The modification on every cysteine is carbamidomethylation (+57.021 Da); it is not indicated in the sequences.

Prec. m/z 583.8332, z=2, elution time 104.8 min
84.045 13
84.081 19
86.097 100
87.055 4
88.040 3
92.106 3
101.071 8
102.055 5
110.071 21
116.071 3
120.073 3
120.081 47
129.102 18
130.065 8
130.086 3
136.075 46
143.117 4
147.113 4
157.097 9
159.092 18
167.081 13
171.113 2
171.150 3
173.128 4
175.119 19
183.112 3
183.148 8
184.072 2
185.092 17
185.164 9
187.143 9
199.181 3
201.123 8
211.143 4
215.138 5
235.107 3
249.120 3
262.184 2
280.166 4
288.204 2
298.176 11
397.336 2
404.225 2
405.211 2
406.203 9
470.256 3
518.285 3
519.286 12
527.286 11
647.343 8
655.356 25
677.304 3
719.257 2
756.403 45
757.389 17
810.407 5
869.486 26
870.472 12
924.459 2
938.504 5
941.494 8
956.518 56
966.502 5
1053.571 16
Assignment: IPSLTGYFIR - 99%
PTMs: none; Formula: C56H87N13O14; Theoretical neutral mass: 1165.6495 Da; Explained intensity: 66%; Bond coverage: 7 of 9; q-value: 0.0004; Observed mass: 1165.652 Da
Matched peaks: Imm-L/I (86.097) | Imm-F (120.081) | Imm-Y (136.075) | int. PS-CO (157.097) | int. PS-H2O (167.081) | int. SL-CO (173.128) | y1+ (175.119) | int. SL-H2O (183.112) | a2+ (183.148) | int. PS (185.092) | int. LT-CO (187.143) | int. SL (201.123) | b2+ (211.143) | int. LT (215.138) | b3-H2O+ (280.166) | y2+ (288.204) | b3+ (298.176) | y9-H2O++ (518.285) | y9++ (527.286) | y5+ (655.356) | y6+ (756.403) | y7+ (869.486) | y8-H2O+ (938.504) | y8+ (956.518) | y9+ (1053.571)

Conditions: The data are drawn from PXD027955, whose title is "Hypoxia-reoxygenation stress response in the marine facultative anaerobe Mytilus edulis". Species sampled: Mytilus edulis. Recorded for this sample: material: digestive gland mitochondria; extract: phosphoprotein enrichment; treatment: normoxic control. Proteins were proteolysed with trypsin. MS instrument: Q Exactive.